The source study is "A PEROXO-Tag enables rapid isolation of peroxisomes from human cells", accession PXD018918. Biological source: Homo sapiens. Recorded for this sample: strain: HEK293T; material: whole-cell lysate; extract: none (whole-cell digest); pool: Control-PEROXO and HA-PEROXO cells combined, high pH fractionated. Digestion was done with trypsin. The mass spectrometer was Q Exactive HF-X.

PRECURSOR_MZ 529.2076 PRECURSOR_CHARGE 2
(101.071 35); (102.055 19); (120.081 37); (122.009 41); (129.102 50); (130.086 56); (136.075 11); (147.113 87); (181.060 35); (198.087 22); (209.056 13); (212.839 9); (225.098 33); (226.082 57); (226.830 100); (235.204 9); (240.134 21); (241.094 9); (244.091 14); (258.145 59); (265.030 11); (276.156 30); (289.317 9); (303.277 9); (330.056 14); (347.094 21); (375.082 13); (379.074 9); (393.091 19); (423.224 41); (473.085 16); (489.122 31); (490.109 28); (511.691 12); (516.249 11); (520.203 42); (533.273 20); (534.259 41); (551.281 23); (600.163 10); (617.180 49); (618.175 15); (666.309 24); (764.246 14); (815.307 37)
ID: QNC[+45.9877]DQFEK
Conf.: 0.99
Monoisotopic mass: 1056.4005 Da
Precursor mass error: +0.2 ppm
Intensity explained: 69%
Cleavages seen: 6 of 7
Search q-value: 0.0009
Protein: Albumin (ALB, P02769)
Measured neutral mass: 1056.401 Da
Order not fixed by the main ion series: Q1-N2
Annotated peaks:
(101.071 35) = a1; (102.055 19) = imm. E; (120.081 37) = imm. F; (122.009 41) = unassigned; (129.102 50) = y1-H2O; (130.086 56) = y1-NH3; (136.075 11) = unassigned; (147.113 87) = y1; (181.060 35) = unassigned; (198.087 22) = unassigned; (209.056 13) = unassigned; (212.839 9) = unassigned; (225.098 33) = b2-H2O; (226.082 57) = b2-NH3; (226.830 100) = unassigned; (235.204 9) = unassigned; (240.134 21) = unassigned; (241.094 9) = unassigned; (244.091 14) = int(DQ); (258.145 59) = y2-H2O; (265.030 11) = int(C[+45.9877]D); (276.156 30) = y2; (289.317 9) = unassigned; (303.277 9) = unassigned; (330.056 14) = unassigned; (347.094 21) = unassigned; (375.082 13) = b3-NH3; (379.074 9) = int(NC[+45.9877]D); (393.091 19) = int(C[+45.9877]DQ); (423.224 41) = y3; (473.085 16) = unassigned; (489.122 31) = b4-H2O; (490.109 28) = b4-NH3; (511.691 12) = unassigned; (516.249 11) = unassigned; (520.203 42) = p-H2O++; (533.273 20) = y4-H2O; (534.259 41) = y4-NH3; (551.281 23) = y4; (600.163 10) = unassigned; (617.180 49) = b5-H2O; (618.175 15) = unassigned; (666.309 24) = y5; (764.246 14) = b6-H2O; (815.307 37) = y6